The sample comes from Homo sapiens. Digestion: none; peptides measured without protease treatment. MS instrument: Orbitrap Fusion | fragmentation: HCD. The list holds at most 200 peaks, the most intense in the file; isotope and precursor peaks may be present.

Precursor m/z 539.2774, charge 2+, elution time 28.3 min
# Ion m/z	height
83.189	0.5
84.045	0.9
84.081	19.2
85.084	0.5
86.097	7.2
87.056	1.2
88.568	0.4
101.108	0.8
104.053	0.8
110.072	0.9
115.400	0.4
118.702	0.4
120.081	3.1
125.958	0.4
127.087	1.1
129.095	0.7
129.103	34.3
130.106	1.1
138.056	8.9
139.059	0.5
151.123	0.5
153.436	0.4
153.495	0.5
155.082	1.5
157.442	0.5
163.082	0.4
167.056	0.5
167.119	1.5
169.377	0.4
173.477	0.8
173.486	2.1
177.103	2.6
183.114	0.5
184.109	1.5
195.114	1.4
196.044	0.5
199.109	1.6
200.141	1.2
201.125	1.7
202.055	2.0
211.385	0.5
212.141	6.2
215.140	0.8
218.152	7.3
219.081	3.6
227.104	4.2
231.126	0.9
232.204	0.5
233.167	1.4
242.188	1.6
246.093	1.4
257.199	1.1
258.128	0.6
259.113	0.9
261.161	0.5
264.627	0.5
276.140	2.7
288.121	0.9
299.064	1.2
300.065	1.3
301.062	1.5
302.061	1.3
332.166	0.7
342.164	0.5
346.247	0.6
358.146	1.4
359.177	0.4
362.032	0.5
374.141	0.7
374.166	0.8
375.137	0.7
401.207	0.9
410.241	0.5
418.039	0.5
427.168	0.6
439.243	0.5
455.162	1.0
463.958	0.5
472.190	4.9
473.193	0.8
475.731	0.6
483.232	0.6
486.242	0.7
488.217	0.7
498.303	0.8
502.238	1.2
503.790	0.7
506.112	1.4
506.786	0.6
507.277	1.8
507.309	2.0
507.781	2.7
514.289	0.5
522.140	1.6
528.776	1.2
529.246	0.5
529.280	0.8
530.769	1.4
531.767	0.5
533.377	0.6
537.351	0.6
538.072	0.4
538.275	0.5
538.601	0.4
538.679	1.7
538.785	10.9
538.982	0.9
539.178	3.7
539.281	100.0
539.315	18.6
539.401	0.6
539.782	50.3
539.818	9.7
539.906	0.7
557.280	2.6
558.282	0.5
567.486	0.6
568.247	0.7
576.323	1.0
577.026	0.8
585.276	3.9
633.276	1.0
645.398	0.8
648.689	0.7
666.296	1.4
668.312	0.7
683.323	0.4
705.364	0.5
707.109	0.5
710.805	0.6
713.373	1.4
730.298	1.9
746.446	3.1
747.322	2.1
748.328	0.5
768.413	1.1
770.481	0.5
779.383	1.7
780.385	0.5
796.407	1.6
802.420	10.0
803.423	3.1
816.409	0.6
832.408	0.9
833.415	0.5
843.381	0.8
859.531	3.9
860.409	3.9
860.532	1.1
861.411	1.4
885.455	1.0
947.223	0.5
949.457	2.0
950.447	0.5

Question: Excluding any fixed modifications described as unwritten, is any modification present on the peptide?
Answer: Yes. The peptide carries the following: oxidation on M2.

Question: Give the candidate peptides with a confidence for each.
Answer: KM(+15.99)PEMNIKA (prob. 99%)

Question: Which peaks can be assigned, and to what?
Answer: E-H2O immonium (84.045) | K-NH3 immonium (84.081) | K-NH3 immonium isotope (85.084) | L/I immonium (86.097) | N immonium (87.056) | a1 (101.108) | M immonium (104.053) | y2-H2O (200.141) | y2-NH3 (201.125) | b2-CH4SO (212.141) | y2 (218.152) | b2-H2O (258.128) | b2-NH3 (259.113) | b2 (276.140) | int PEM (358.146) | int MNI (359.177) | int M(+15.99)PE (374.141) | b6++ (374.166) | int EMN (375.137) | int PEMN (472.190) | int PEMN isotope (473.193) | b8-NH3++ (486.242) | b4 (502.238) | prec-CH4SO++ (507.277) | prec-NH3++ (530.769) | prec++ (539.281) | prec++ isotope (539.782) | y5 (576.323) | int PEMNI (585.276) | b5 (633.276) | b6-CH4SO (683.323) | y6 (705.364) | int PEMNIK (713.373) | b6-NH3 (730.298) | b6 (747.322) | b6 isotope (748.328) | b7-CH4SO (796.407) | y7 (802.420) | y7 isotope (803.423) | a7 (832.408) | a7 isotope (833.415) | b7-NH3 (843.381) | b7 (860.409) | b7 isotope (861.411) | y8-CH4SO (885.455) | y8 (949.457)
Likely also present: AM(+15.99)LTGELKKA/2 at m/z 539.30, with b2 (219.081) | b3 (332.166) | y3 (346.247) | y6 (645.398) | y7 (746.446) | y8 (859.531)